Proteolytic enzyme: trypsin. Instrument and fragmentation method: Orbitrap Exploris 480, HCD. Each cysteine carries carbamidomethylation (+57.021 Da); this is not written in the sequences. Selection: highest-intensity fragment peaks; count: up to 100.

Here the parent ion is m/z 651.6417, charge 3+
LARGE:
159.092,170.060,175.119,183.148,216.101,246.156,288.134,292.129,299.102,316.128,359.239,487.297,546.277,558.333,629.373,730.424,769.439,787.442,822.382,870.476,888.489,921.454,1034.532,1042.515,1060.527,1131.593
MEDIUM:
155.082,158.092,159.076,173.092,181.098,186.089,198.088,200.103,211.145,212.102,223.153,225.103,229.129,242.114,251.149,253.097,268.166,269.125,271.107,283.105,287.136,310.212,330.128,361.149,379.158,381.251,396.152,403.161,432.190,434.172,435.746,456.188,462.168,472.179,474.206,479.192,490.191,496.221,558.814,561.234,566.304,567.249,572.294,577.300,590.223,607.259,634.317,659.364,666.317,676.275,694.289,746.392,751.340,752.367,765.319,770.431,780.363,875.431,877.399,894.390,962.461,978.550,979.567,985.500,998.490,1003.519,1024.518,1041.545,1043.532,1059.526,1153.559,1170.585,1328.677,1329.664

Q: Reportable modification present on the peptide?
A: No, nothing to report.

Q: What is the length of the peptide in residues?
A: Residue count: 17.

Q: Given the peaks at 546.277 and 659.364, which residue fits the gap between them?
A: Here the gap is 113.087, a match for leucine or isoleucine (L/I) with its residue mass of 113.084.

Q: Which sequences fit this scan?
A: HIDSNVNNPSESIGQWR
Confidence: 90%

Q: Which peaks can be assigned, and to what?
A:
- 158.092: y1-17
- 159.092: imm W
- 175.119: y1
- 223.153: a2
- 251.149: b2
- 546.277: y4
- 567.249: b5
- 659.364: y5
- 666.317: b6
- 746.392: y6
- 752.367: a7
- 780.363: b7
- 875.431: y7
- 894.390: b8
- 962.461: y8
- 1059.526: y9
Likely co-fragmented peptide: WEYQSAQGNTGTAAQIAR, charge 3, m/z 651.31; its peaks: y2 246.156, b2 316.128, y3 359.239, b3 479.192, y4 487.297, y5 558.333, y6 629.373, b6 765.319, y8 787.442, y9 888.489